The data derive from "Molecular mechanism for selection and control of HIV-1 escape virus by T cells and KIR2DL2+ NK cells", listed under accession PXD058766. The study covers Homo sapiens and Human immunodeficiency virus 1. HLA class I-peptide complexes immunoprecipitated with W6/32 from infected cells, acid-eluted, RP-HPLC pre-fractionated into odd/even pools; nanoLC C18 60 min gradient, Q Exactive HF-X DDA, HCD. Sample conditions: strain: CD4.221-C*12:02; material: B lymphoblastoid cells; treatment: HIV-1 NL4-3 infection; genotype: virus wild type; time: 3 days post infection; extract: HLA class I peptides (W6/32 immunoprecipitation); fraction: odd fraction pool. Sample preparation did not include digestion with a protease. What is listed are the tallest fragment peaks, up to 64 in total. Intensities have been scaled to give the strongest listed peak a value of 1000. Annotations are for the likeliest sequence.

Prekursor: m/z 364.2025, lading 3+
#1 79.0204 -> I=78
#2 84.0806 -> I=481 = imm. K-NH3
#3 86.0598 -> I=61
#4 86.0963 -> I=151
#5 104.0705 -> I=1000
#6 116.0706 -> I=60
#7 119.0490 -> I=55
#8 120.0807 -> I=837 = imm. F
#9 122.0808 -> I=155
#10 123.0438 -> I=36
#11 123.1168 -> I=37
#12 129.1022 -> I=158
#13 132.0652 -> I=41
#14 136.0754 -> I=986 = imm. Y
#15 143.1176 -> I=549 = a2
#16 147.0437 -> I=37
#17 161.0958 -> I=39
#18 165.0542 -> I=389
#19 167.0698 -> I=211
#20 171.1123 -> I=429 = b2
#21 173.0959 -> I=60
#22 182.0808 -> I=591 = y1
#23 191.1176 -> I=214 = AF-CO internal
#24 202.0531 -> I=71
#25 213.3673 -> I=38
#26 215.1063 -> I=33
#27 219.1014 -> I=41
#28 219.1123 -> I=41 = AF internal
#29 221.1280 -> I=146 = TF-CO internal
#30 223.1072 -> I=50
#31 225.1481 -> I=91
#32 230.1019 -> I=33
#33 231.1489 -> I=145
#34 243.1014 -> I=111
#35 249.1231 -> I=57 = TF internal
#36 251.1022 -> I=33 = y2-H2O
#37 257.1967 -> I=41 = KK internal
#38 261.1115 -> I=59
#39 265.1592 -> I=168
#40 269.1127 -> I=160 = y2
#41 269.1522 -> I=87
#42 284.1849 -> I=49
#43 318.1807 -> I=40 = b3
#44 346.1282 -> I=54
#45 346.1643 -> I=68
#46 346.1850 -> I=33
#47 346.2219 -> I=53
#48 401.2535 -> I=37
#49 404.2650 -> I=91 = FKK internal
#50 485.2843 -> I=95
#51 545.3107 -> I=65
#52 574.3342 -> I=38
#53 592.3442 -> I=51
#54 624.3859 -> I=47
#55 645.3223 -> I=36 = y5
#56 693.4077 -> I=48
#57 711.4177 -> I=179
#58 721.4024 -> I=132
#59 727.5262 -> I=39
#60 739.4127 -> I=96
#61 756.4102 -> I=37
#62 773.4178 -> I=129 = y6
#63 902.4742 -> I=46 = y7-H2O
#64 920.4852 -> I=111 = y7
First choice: VAFKKTFSY
Confidence in the match: near certain, 99%
Theoretical neutral mass: 1089.5859 Da
Precursor mass error: -0.2 ppm
Bond coverage: 5 of 8
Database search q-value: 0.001
Observed mass: 1089.586 Da
Residues the ladder does not order: V1-A2, K5-F7